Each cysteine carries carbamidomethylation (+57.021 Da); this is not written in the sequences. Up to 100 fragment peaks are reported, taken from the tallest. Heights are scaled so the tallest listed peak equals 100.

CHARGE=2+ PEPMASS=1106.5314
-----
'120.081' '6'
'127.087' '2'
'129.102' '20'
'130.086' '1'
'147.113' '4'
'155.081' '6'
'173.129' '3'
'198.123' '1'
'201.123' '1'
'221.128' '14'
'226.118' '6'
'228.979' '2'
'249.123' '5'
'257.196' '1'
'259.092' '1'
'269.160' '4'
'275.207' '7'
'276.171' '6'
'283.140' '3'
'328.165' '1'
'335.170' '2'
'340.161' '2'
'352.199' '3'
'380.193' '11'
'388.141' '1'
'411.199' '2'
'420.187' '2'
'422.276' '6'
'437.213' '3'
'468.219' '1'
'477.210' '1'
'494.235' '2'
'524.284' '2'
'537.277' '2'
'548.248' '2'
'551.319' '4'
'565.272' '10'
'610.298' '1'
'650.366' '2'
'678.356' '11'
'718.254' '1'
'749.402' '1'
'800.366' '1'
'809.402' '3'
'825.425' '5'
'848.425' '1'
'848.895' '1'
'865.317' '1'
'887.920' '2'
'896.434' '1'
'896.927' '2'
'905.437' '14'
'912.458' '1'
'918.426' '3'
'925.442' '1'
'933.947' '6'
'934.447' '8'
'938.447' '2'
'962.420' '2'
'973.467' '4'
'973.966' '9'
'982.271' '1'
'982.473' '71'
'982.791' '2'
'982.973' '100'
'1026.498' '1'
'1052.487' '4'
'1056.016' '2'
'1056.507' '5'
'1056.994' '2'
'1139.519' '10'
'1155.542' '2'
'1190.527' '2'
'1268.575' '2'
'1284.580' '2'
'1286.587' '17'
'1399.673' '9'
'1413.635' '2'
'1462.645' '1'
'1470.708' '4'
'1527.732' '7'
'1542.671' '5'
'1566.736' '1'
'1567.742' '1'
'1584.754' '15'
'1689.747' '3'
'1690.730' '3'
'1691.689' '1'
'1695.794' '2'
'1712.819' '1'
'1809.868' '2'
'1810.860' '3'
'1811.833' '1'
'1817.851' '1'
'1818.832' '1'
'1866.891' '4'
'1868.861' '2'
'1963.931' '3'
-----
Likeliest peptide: TFPGPQGGAIFSNEEEEFKK (prob. 99%)
Mods: none | Theoretical neutral mass: 2211.0484 Da | Precursor error: -0.1 ppm | Intensity explained: 81% | Backbone bonds with an ion: 18 of 19 | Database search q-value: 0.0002 | Residues the ladder does not order: none
Fragment assignments:
- 147.113: y1
- 275.207: y2
- 422.276: y3
- 551.319: y4
- 809.402: y6
- 938.447: y7
- 1052.487: y8
- 1139.519: y9
- 1286.587: y10
- 1399.673: y11
- 1470.708: y12
- 1527.732: y13
- 1584.754: y14
- 1712.819: y15
- 1809.868: y16
- 905.437: y16++
- 1866.891: y17
- 933.947: y17++
- 1963.931: y18
- 982.473: y18++
- 1056.016: y19++
- 249.123: b2
- 129.102: y1-H2O
- 130.086: y1-NH3
- 257.196: y2-H2O
- 1268.575: y10-H2O
- 1566.736: y14-H2O
- 1695.794: y15-NH3
- 896.434: y16-H2O++
- 896.927: y16-NH3++
- 925.442: y17-NH3++
- 973.467: y18-H2O++
- 973.966: y18-NH3++
- 328.165: b3-H2O
- 610.298: b6-H2O
- 1056.507: b11-NH3
- 221.128: a2
- 127.087: internal-PG-CO
- 155.081: internal-PG
- 198.123: internal-PQ-CO
- 226.118: internal-PQ
- 259.092: internal-EE
- 276.171: internal-FK
- 283.140: internal-GPQ
- 340.161: internal-GPQG
- 380.193: internal-PGPQ
- 411.199: internal-PQGGA
- 437.213: internal-PGPQG
- 494.235: internal-PGPQGG
- 524.284: internal-PQGGAI
- 120.081: imm(F)
- 934.447: y17++ iso1
- 982.973: y18++ iso1
- 1567.742: y14-H2O iso1
- 1810.860: y16 iso1

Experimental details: Recorded for this sample: organism: Metallosphaera javensis and Candidatus Micrarchaeota ARM-1; material: whole cells; treatment: co-culture with symbiont ARM-1. Cleavage enzyme: trypsin. Instrument: Orbitrap Exploris 480 (fragmentation by HCD).